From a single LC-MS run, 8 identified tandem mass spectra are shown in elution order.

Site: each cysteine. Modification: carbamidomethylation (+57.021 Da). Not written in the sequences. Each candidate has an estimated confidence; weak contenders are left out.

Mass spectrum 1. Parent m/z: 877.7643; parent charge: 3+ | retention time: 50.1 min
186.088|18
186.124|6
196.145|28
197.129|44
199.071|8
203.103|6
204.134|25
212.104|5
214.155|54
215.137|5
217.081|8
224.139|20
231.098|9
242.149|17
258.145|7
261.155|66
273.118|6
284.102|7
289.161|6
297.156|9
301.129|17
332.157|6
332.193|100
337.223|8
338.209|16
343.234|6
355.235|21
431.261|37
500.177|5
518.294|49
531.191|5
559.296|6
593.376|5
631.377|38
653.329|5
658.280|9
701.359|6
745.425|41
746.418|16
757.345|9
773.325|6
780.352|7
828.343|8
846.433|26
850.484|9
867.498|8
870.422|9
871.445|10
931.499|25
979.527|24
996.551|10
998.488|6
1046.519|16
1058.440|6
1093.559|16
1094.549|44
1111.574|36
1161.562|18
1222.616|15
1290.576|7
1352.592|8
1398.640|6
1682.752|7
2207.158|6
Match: QLLVRQEEDQTEDDWNLSVAGGK isolated at M+1 (high)
Annotated peaks:
186.088|18 [internal AGG]
186.124|6 [y2-H2O]
196.145|28 [unknown]
197.129|44 [unknown]
199.071|8 [unknown]
203.103|6 [internal TE-CO]
204.134|25 [y2]
212.104|5 [unknown]
214.155|54 [a2]
215.137|5 [unknown]
217.081|8 [unknown]
224.139|20 [b2-H2O]
231.098|9 [internal TE]
242.149|17 [b2]
258.145|7 [internal SVA]
261.155|66 [y3]
273.118|6 [unknown]
284.102|7 [unknown]
289.161|6 [unknown]
297.156|9 [unknown]
301.129|17 [internal WN]
332.157|6 [unknown]
332.193|100 [y4]
337.223|8 [b3-H2O]
338.209|16 [b3-NH3]
343.234|6 [unknown]
355.235|21 [b3]
431.261|37 [y5]
500.177|5 [unknown]
518.294|49 [y6]
531.191|5 [unknown]
559.296|6 [unknown]
593.376|5 [b5-NH3]
631.377|38 [y7]
653.329|5 [unknown]
658.280|9 [unknown]
701.359|6 [unknown]
745.425|41 [y8]
746.418|16 [unknown]
757.345|9 [unknown]
773.325|6 [unknown]
780.352|7 [unknown]
828.343|8 [unknown]
846.433|26 [unknown]
850.484|9 [b7-NH3]
867.498|8 [b7]
870.422|9 [unknown]
871.445|10 [unknown]
931.499|25 [y9]
979.527|24 [b8-NH3]
996.551|10 [b8]
998.488|6 [unknown]
1046.519|16 [y10]
1058.440|6 [unknown]
1093.559|16 [b9-H2O]
1094.549|44 [b9-NH3]
1111.574|36 [b9]
1161.562|18 [y11]
1222.616|15 [b10-NH3]
1290.576|7 [unknown]
1352.592|8 [unknown]
1398.640|6 [unknown]
1682.752|7 [b14-NH3]
2207.158|6 [unknown]

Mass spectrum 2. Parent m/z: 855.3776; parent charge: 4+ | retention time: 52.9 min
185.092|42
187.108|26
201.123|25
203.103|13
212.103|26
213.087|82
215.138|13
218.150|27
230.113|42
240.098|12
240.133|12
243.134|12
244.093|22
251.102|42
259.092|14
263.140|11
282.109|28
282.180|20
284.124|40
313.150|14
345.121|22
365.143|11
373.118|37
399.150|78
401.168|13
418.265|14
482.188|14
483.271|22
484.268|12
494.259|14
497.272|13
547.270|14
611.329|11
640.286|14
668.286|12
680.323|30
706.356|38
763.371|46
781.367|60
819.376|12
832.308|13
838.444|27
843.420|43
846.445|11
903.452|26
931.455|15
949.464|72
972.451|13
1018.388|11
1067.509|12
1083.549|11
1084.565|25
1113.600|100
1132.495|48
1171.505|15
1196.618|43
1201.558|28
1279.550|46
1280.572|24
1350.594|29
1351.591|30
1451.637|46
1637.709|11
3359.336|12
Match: APLPDADTPAPDCTTEQWTAFCEHCQTVAK isolated at M+1 (high)
Annotated peaks:
185.092|42 [unknown]
187.108|26 [unknown]
201.123|25 [y2-NH3]
203.103|13 [unknown]
212.103|26 [unknown]
213.087|82 [unknown]
215.138|13 [unknown]
218.150|27 [y2]
230.113|42 [unknown]
240.098|12 [unknown]
240.133|12 [unknown]
243.134|12 [unknown]
244.093|22 [unknown]
251.102|42 [unknown]
259.092|14 [unknown]
263.140|11 [unknown]
282.109|28 [unknown]
282.180|20 [b3]
284.124|40 [internal PDA]
313.150|14 [unknown]
345.121|22 [unknown]
365.143|11 [unknown]
373.118|37 [internal PDC]
399.150|78 [internal PDAD]
401.168|13 [unknown]
418.265|14 [y4]
482.188|14 [unknown]
483.271|22 [unknown]
484.268|12 [unknown]
494.259|14 [b5]
497.272|13 [unknown]
547.270|14 [unknown]
611.329|11 [unknown]
640.286|14 [y10 2+]
668.286|12 [unknown]
680.323|30 [b7]
706.356|38 [y6]
763.371|46 [b8-H2O]
781.367|60 [b8]
819.376|12 [y13 2+]
832.308|13 [unknown]
838.444|27 [unknown]
843.420|43 [y7]
846.445|11 [unknown]
903.452|26 [unknown]
931.455|15 [b10-H2O]
949.464|72 [b10]
972.451|13 [y8]
1018.388|11 [unknown]
1067.509|12 [unknown]
1083.549|11 [unknown]
1084.565|25 [unknown]
1113.600|100 [unknown]
1132.495|48 [y9]
1171.505|15 [unknown]
1196.618|43 [unknown]
1201.558|28 [unknown]
1279.550|46 [y10]
1280.572|24 [unknown]
1350.594|29 [y11]
1351.591|30 [y11 isotope]
1451.637|46 [y12]
1637.709|11 [y13]
3359.336|12 [unknown]

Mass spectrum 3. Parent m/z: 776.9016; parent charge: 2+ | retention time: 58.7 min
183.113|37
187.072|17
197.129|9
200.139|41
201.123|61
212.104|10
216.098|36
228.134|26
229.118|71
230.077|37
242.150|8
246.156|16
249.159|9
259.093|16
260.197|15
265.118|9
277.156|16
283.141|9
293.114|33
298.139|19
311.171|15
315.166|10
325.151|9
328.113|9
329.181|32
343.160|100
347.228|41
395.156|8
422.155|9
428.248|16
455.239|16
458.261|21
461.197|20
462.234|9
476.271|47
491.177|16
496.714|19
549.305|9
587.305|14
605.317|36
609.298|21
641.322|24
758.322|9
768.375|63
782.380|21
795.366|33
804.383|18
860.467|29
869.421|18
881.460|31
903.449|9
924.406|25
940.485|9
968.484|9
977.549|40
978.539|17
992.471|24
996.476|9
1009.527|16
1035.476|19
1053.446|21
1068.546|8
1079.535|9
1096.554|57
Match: LDNLSQLYEESLK isolated at M+1 (high)
Annotated peaks:
183.113|37 [unknown]
187.072|17 [unknown]
197.129|9 [unknown]
200.139|41 [internal NL-CO]
201.123|61 [a2]
212.104|10 [unknown]
216.098|36 [internal SQ]
228.134|26 [internal NL]
229.118|71 [b2]
230.077|37 [internal DN]
242.150|8 [internal QL]
246.156|16 [unknown]
249.159|9 [internal LY-CO]
259.093|16 [internal EE]
260.197|15 [y2]
265.118|9 [internal YE-CO]
277.156|16 [internal LY]
283.141|9 [unknown]
293.114|33 [internal YE]
298.139|19 [unknown]
311.171|15 [internal LSQ-H2O]
315.166|10 [a3]
325.151|9 [b3-H2O]
328.113|9 [unknown]
329.181|32 [internal LSQ]
343.160|100 [b3]
347.228|41 [y3]
395.156|8 [unknown]
422.155|9 [internal YEE]
428.248|16 [unknown]
455.239|16 [unknown]
458.261|21 [y4-H2O]
461.197|20 [unknown]
462.234|9 [unknown]
476.271|47 [y4]
491.177|16 [unknown]
496.714|19 [unknown]
549.305|9 [unknown]
587.305|14 [y5-H2O]
605.317|36 [y5]
609.298|21 [unknown]
641.322|24 [unknown]
758.322|9 [unknown]
768.375|63 [y6]
782.380|21 [unknown]
795.366|33 [unknown]
804.383|18 [unknown]
860.467|29 [unknown]
869.421|18 [unknown]
881.460|31 [y7]
903.449|9 [unknown]
924.406|25 [unknown]
940.485|9 [unknown]
968.484|9 [unknown]
977.549|40 [unknown]
978.539|17 [unknown]
992.471|24 [unknown]
996.476|9 [unknown]
1009.527|16 [y8]
1035.476|19 [unknown]
1053.446|21 [unknown]
1068.546|8 [unknown]
1079.535|9 [unknown]
1096.554|57 [y9]

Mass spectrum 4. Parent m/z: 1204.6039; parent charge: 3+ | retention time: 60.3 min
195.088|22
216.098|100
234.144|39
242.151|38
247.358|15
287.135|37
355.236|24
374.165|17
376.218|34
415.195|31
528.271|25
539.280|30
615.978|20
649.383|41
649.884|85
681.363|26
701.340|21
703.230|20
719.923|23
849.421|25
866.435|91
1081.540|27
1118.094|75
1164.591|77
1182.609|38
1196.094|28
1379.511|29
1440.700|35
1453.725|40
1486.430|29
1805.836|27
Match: NTAQIGADEDRGVIVNTASVAAYEGQIGQAAYAASK isolated at M+2 (fairly high)
Annotated peaks:
195.088|22 [unknown]
216.098|100 [b2]
234.144|39 [y2]
242.151|38 [internal QI]
247.358|15 [unknown]
287.135|37 [b3]
355.236|24 [unknown]
374.165|17 [internal NTAS]
376.218|34 [y4]
415.195|31 [b4]
528.271|25 [b5]
539.280|30 [y5]
615.978|20 [unknown]
649.383|41 [unknown]
649.884|85 [unknown]
681.363|26 [y7]
701.340|21 [unknown]
703.230|20 [unknown]
719.923|23 [unknown]
849.421|25 [y17 2+]
866.435|91 [y9]
1081.540|27 [unknown]
1118.094|75 [unknown]
1164.591|77 [y12]
1182.609|38 [y24-H2O 2+]
1196.094|28 [unknown]
1379.511|29 [unknown]
1440.700|35 [b14]
1453.725|40 [unknown]
1486.430|29 [unknown]
1805.836|27 [unknown]

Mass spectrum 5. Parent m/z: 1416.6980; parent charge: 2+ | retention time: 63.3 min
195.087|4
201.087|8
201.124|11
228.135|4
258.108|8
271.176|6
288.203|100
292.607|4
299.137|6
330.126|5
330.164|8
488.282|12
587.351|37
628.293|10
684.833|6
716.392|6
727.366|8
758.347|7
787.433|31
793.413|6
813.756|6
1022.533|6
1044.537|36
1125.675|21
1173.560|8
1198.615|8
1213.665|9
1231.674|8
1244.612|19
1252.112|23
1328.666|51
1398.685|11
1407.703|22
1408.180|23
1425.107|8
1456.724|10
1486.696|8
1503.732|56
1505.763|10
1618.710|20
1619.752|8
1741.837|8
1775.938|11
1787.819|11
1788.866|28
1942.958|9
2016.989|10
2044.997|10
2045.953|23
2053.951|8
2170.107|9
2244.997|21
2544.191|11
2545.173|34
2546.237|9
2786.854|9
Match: SLESGATVQALRDQMAEQEAEVAELR isolated at M+1 (fairly high) or SLESGATVQALRDQ(+0.98)MAEQEAEVAELR (very low)
Annotated peaks (first sequence):
195.087|4 [unknown]
201.087|8 [internal AE]
201.124|11 [b2]
228.135|4 [internal VQ]
258.108|8 [internal EQ]
271.176|6 [y2-NH3]
288.203|100 [y2]
292.607|4 [unknown]
299.137|6 [unknown]
330.126|5 [unknown]
330.164|8 [b3]
488.282|12 [y4]
587.351|37 [y5]
628.293|10 [b7-H2O]
684.833|6 [unknown]
716.392|6 [y6]
727.366|8 [b8-H2O]
758.347|7 [unknown]
787.433|31 [y7]
793.413|6 [unknown]
813.756|6 [unknown]
1022.533|6 [unknown]
1044.537|36 [y9]
1125.675|21 [unknown]
1173.560|8 [y10]
1198.615|8 [unknown]
1213.665|9 [b12]
1231.674|8 [unknown]
1244.612|19 [y11]
1252.112|23 [unknown]
1328.666|51 [b13]
1398.685|11 [unknown]
1407.703|22 [precursor-NH3 2+]
1408.180|23 [unknown]
1425.107|8 [unknown]
1456.724|10 [b14]
1486.696|8 [y13-NH3]
1503.732|56 [y13]
1505.763|10 [unknown]
1618.710|20 [y14]
1619.752|8 [unknown]
1741.837|8 [unknown]
1775.938|11 [unknown]
1787.819|11 [unknown]
1788.866|28 [unknown]
1942.958|9 [unknown]
2016.989|10 [unknown]
2044.997|10 [b19]
2045.953|23 [unknown]
2053.951|8 [unknown]
2170.107|9 [unknown]
2244.997|21 [b21]
2544.191|11 [b24]
2545.173|34 [b24 isotope]
2546.237|9 [unknown]
2786.854|9 [unknown]

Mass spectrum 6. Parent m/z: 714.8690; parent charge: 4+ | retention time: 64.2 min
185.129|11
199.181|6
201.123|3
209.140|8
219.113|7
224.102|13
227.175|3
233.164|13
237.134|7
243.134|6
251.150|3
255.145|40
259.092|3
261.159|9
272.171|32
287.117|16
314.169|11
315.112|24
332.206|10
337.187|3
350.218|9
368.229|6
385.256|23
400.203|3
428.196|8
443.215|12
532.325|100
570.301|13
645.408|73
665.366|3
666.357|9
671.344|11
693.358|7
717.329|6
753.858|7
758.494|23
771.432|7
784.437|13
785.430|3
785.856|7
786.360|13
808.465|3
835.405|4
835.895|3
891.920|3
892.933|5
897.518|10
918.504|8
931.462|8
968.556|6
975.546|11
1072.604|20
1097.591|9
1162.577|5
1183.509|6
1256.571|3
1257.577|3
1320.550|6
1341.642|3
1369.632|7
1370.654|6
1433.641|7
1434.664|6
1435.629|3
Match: ALEELHM(+15.99)DNNHLHVLPGCLLFLPR isolated at M+2 (high)
Annotated peaks:
185.129|11 [b2]
199.181|6 [internal LL-CO]
201.123|3 [unknown]
209.140|8 [internal HV-CO]
219.113|7 [unknown]
224.102|13 [unknown]
227.175|3 [internal LL]
233.164|13 [internal LF-CO]
237.134|7 [internal HV]
243.134|6 [internal LE]
251.150|3 [internal LH]
255.145|40 [y2-NH3]
259.092|3 [internal EE]
261.159|9 [internal LF]
272.171|32 [y2]
287.117|16 [unknown]
314.169|11 [b3]
315.112|24 [internal PGC]
332.206|10 [unknown]
337.187|3 [unknown]
350.218|9 [internal LHV]
368.229|6 [y3-NH3]
385.256|23 [y3]
400.203|3 [unknown]
428.196|8 [internal LPGC]
443.215|12 [b4]
532.325|100 [y4]
570.301|13 [unknown]
645.408|73 [y5]
665.366|3 [a6]
666.357|9 [unknown]
671.344|11 [unknown]
693.358|7 [b6]
717.329|6 [b12 2+]
753.858|7 [unknown]
758.494|23 [y6]
771.432|7 [unknown]
784.437|13 [unknown]
785.430|3 [unknown]
785.856|7 [b13 2+]
786.360|13 [b13 2+ isotope]
808.465|3 [unknown]
835.405|4 [unknown]
835.895|3 [unknown]
891.920|3 [unknown]
892.933|5 [unknown]
897.518|10 [unknown]
918.504|8 [unknown]
931.462|8 [b16-H2O 2+]
968.556|6 [unknown]
975.546|11 [y8]
1072.604|20 [y9]
1097.591|9 [unknown]
1162.577|5 [unknown]
1183.509|6 [b10]
1256.571|3 [b11-CH4SO]
1257.577|3 [b11-CH4SO isotope]
1320.550|6 [unknown]
1341.642|3 [unknown]
1369.632|7 [unknown]
1370.654|6 [unknown]
1433.641|7 [b12]
1434.664|6 [unknown]
1435.629|3 [unknown]

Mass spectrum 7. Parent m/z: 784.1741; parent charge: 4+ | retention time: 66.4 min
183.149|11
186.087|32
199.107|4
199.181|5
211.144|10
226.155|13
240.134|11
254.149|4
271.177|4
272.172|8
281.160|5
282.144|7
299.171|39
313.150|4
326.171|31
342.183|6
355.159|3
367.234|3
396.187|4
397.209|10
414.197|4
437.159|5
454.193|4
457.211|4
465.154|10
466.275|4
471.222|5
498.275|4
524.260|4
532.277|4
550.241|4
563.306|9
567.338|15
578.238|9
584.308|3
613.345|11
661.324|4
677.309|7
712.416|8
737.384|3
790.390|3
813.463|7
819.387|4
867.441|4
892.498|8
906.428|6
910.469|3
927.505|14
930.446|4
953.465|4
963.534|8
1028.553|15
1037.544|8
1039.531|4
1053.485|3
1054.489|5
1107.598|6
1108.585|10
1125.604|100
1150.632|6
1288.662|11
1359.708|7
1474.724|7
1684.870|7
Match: NAILGIDNAPKPIMPLDAYPTNTVFYKR isolated at M+1 (fairly high) or NAILGIDN(+0.98)APKPIMPLDAYPTNTVFYKR (very low)
Annotated peaks (first sequence):
183.149|11 [internal PI-CO]
186.087|32 [b2]
199.107|4 [internal PT]
199.181|5 [unknown]
211.144|10 [internal PI]
226.155|13 [internal PK]
240.134|11 [unknown]
254.149|4 [unknown]
271.177|4 [a3]
272.172|8 [unknown]
281.160|5 [b3-H2O]
282.144|7 [b3-NH3]
299.171|39 [b3]
313.150|4 [internal PTN]
326.171|31 [internal PLD]
342.183|6 [internal PIM]
355.159|3 [unknown]
367.234|3 [unknown]
396.187|4 [unknown]
397.209|10 [internal PLDA]
414.197|4 [internal IDNA]
437.159|5 [unknown]
454.193|4 [unknown]
457.211|4 [internal MPLD]
465.154|10 [unknown]
466.275|4 [y3]
471.222|5 [unknown]
498.275|4 [unknown]
524.260|4 [unknown]
532.277|4 [unknown]
550.241|4 [unknown]
563.306|9 [y9 2+]
567.338|15 [unknown]
578.238|9 [unknown]
584.308|3 [unknown]
613.345|11 [y4]
661.324|4 [unknown]
677.309|7 [unknown]
712.416|8 [y5]
737.384|3 [unknown]
790.390|3 [unknown]
813.463|7 [y6]
819.387|4 [unknown]
867.441|4 [unknown]
892.498|8 [unknown]
906.428|6 [unknown]
910.469|3 [unknown]
927.505|14 [y7]
930.446|4 [unknown]
953.465|4 [unknown]
963.534|8 [unknown]
1028.553|15 [y8]
1037.544|8 [unknown]
1039.531|4 [unknown]
1053.485|3 [unknown]
1054.489|5 [unknown]
1107.598|6 [unknown]
1108.585|10 [y9-NH3]
1125.604|100 [y9]
1150.632|6 [unknown]
1288.662|11 [y10]
1359.708|7 [y11]
1474.724|7 [y12]
1684.870|7 [y14]

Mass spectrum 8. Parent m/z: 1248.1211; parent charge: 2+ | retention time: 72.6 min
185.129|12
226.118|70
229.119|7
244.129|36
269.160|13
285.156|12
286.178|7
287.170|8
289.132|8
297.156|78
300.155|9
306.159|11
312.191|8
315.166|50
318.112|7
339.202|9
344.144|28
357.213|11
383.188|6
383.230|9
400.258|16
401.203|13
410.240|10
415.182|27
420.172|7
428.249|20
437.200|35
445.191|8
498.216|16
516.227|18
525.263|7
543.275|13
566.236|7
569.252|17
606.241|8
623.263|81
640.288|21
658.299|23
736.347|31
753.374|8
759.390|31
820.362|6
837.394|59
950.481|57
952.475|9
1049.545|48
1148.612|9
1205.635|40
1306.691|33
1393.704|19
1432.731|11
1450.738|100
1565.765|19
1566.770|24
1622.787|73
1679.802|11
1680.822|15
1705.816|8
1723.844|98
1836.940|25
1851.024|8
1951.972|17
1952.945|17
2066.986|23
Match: AATAIDDITGDGSTGVVLTIGEMMR isolated at M+1 (high)
Annotated peaks:
185.129|12 [internal AI]
226.118|70 [b3-H2O]
229.119|7 [internal ID]
244.129|36 [b3]
269.160|13 [unknown]
285.156|12 [unknown]
286.178|7 [internal TAI]
287.170|8 [a4]
289.132|8 [y2-NH3]
297.156|78 [b4-H2O]
300.155|9 [internal AID]
306.159|11 [y2]
312.191|8 [unknown]
315.166|50 [b4]
318.112|7 [internal GEM]
339.202|9 [unknown]
344.144|28 [internal IDD]
357.213|11 [internal ATAI]
383.188|6 [unknown]
383.230|9 [unknown]
400.258|16 [a5]
401.203|13 [internal TAID]
410.240|10 [b5-H2O]
415.182|27 [internal AIDD]
420.172|7 [y3-NH3]
428.249|20 [b5]
437.200|35 [y3]
445.191|8 [internal DDIT]
498.216|16 [unknown]
516.227|18 [unknown]
525.263|7 [b6-H2O]
543.275|13 [b6]
566.236|7 [y4]
569.252|17 [unknown]
606.241|8 [y5-NH3]
623.263|81 [y5]
640.288|21 [b7-H2O]
658.299|23 [b7]
736.347|31 [y6]
753.374|8 [b8-H2O]
759.390|31 [unknown]
820.362|6 [y7-NH3]
837.394|59 [y7]
950.481|57 [y8]
952.475|9 [unknown]
1049.545|48 [y9]
1148.612|9 [y10]
1205.635|40 [y11]
1306.691|33 [y12]
1393.704|19 [y13]
1432.731|11 [y14-H2O]
1450.738|100 [y14]
1565.765|19 [y15]
1566.770|24 [y15 isotope]
1622.787|73 [y16]
1679.802|11 [unknown]
1680.822|15 [unknown]
1705.816|8 [y17-H2O]
1723.844|98 [y17]
1836.940|25 [y18]
1851.024|8 [unknown]
1951.972|17 [unknown]
1952.945|17 [unknown]
2066.986|23 [y20]

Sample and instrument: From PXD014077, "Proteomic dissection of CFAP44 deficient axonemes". Biological source: Leishmania mexicana MHOM/GT/2001/U1103. Sample details: strain: MHOM/GT/2001/U1103 Cas9 T7; material: flagellar skeletons (axonemes) of promastigotes; genotype: parental (Cas9 T7); extract: detergent- and salt-insoluble flagellar skeleton fraction. Enzyme: trypsin. The fragmentation method was HCD, and the measurements were made on Q Exactive.